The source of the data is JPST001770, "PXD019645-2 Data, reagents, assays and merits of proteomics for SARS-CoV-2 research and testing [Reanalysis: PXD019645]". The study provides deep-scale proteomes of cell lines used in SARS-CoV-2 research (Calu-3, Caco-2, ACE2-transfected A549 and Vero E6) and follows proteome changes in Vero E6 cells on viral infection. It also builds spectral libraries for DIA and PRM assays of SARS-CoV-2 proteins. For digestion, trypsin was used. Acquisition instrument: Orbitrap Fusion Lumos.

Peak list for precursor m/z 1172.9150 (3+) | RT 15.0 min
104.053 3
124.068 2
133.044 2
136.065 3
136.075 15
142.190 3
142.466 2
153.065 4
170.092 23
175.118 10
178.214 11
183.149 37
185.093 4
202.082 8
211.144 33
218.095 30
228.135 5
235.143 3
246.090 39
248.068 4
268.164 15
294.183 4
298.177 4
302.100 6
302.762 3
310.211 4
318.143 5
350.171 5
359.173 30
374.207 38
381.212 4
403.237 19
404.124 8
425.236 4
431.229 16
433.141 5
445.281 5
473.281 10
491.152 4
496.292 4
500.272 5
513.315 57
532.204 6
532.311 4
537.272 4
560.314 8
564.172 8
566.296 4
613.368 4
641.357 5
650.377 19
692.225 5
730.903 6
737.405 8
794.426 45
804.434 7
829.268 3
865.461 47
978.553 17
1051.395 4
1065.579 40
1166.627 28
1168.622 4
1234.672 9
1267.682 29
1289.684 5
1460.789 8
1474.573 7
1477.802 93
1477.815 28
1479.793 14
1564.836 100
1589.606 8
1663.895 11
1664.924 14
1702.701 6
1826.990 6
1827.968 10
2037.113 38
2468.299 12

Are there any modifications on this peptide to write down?
Yes, the peptide has carbamidomethylation on C7.

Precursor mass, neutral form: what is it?
3515.723 Da. Working: subtract the proton mass 1.00728 from the m/z, then multiply by 3.

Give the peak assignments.
  175.118 y1
  513.315 y4
  650.377 y5
  737.405 y6
  794.426 y7
  865.461 y8
  978.553 y9
  1065.579 y10
  1166.627 y11
  1267.682 y12
  1477.815 y14
  1564.836 y15
  1663.895 y16
  1826.990 y17
  2037.113 y19
  246.090 b2
  359.173 b3
  496.292 y4-NH3
  1460.789 y14-NH3
  730.903 y14-NH3++
  1289.684 y24-NH3++
  218.095 a2
  183.149 internal-PL-CO
  185.093 internal-SP
  202.082 internal-NS
  211.144 internal-PL
  228.135 internal-IN
  248.068 internal-SC[Carbamidomethyl]
  268.164 internal-PLG
  298.177 internal-SPL
  318.143 internal-GYP
  350.171 internal-YVS
  374.207 internal-YPI
  404.124 internal-C[Carbamidomethyl]DQ
  431.229 internal-PLGY
  491.152 internal-SC[Carbamidomethyl]DQ
  500.272 internal-PLTTS
  537.272 internal-YPIY
  104.053 immonium M
  133.044 immonium C(cam)
  136.075 immonium Y

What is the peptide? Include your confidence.
NMINSSC[Carbamidomethyl]DQPLGYPIYVSPLTTSLAGSHPQLR
Estimated confidence: 0.99
Alternative assignments: none in contention

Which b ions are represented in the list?
b2 and b3.

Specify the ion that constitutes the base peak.
mz=1564.836; ion=y15; description=the last 15 residues (SPLTTSLAGSHPQLR), charge 1+